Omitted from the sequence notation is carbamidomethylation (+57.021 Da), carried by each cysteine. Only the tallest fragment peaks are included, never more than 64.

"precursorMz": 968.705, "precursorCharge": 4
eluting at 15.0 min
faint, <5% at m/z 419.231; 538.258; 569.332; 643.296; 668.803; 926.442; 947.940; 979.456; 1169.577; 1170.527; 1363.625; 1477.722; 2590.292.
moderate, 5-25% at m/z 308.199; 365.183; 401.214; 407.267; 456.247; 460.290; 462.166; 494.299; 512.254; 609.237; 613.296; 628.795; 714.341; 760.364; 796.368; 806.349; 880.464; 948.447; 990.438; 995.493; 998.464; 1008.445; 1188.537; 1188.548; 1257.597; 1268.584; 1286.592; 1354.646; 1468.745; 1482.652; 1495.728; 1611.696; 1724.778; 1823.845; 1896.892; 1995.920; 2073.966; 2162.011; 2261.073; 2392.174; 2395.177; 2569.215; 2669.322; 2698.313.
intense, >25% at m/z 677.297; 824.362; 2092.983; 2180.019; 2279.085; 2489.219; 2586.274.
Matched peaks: 308.199 = PPL internal | 401.214 = b4 | 407.267 = PPLV internal | 462.166 = NAEM[Oxidation] internal | 494.299 = PPLVS internal | 512.254 = b5-H2O | 538.258 = y4 | 613.296 = b6-CH4SO | 643.296 = b12-H3PO4++ | 668.803 = y11-NH3++ | 677.297 = b6 | 760.364 = y20+++ | 796.368 = a7 | 806.349 = y13++ | 824.362 = b7 | 880.464 = y7 | 947.940 = y16++ | 948.447 = y16++ isotope | 990.438 = b9-H2O | 995.493 = y8 | 998.464 = y17++ | 1008.445 = b9 | 1188.537 = b11-H3PO4 | 1482.652 = y12 | 1495.728 = b14-H3PO4 | 1611.696 = y13 | 1724.778 = y14 | 1823.845 = y15 | 1995.920 = y17 | 2092.983 = y18 | 2162.011 = y19-H2O | 2180.019 = y19 | 2261.073 = b21 | 2279.085 = y20 | 2392.174 = y21 | 2489.219 = y22 | 2569.215 = y23-NH3 | 2586.274 = y23 | 2669.322 = y24-H3PO4
Sequence: SKNAEM[Oxidation]FPSPT[Phospho]PPLVSPTAVIEEENDDSVREFSR, 90%; else SKNAEM[Oxidation]FPS[Phospho]PTPPLVSPTAVIEEENDDSVREFSR, 10%
The peaks do not settle the modification site.
Formula: C163H256N43O62PS
Calculated monoisotopic mass: 3870.7659 Da
Intensity explained: 83%
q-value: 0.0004
From protein: Protein SRL3 (SRL3, P36167)
Residues: 90-123
Organism: Saccharomyces cerevisiae
Observed mass: 3870.791 Da
Stretches of unproven order: S1-A4, E5-M6, P8-S9, P10-T11, E23-D26, S28-R30, E31-R34

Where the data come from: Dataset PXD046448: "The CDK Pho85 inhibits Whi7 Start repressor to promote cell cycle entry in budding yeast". Taxonomy: Saccharomyces cerevisiae. Conditions of this sample: genotype: wild type. Digestion of the proteins employed trypsin.